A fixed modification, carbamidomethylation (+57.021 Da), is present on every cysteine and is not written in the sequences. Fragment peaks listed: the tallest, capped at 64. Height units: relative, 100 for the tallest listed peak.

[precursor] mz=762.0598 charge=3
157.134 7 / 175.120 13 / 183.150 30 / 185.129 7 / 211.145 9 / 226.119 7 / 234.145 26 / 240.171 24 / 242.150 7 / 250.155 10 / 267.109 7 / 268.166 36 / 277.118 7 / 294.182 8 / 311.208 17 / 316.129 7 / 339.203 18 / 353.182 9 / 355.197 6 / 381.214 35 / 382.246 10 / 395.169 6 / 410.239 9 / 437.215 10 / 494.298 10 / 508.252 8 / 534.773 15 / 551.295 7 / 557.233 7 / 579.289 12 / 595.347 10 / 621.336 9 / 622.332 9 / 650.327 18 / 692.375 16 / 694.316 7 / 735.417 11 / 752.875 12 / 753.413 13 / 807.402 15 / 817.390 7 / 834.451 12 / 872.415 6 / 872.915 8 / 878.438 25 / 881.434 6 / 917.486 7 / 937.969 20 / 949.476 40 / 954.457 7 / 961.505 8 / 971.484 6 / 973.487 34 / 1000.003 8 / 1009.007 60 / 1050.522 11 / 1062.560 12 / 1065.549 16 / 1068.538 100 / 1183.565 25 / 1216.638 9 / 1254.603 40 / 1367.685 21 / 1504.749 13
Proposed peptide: GPIAALQEHLADPW[Dioxidation]GTTIFSK, probable
Mods: dioxidation on W14 | Matched intensity: 74% | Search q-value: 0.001 | Neutral mass: 2283.158 Da
Labelled peaks: int. IA-CO (157.134), int. PI-CO (183.150), int. IA (185.129), int. PI (211.145), y2 (234.145), a3 (240.171), int. LQ (242.150), b3-H2O (250.155), int. EH (267.109), b3 (268.166), a4 (311.208), int. PW[Dioxidation] (316.129), b4 (339.203), y3 (381.214), a5 (382.246), int. QEH (395.169), b5 (410.239), int. HLAD (437.215), y4 (494.298), int. LQEH (508.252), y9(2+) (534.773), y5 (595.347), y13(2+) (752.875), y7 (753.413), y14(2+) (817.390), y15-H2O(2+) (872.415), y15-NH3(2+) (872.915), y15(2+) (881.434), b9 (917.486), y16(2+) (937.969), y8-NH3 (954.457), y8 (971.484), y17(2+) (973.487), y18-H2O(2+) (1000.003), y18(2+) (1009.007), y9-H2O (1050.522), y19(2+) (1065.549), y9 (1068.538), y10 (1183.565), b12 (1216.638), y11 (1254.603), y12 (1367.685), y13 (1504.749)

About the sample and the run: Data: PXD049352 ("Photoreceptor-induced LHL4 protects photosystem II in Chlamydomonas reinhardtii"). Source organism: Chlamydomonas reinhardtii. Digestion of the proteins employed trypsin. MS instrument: Orbitrap Exploris 480.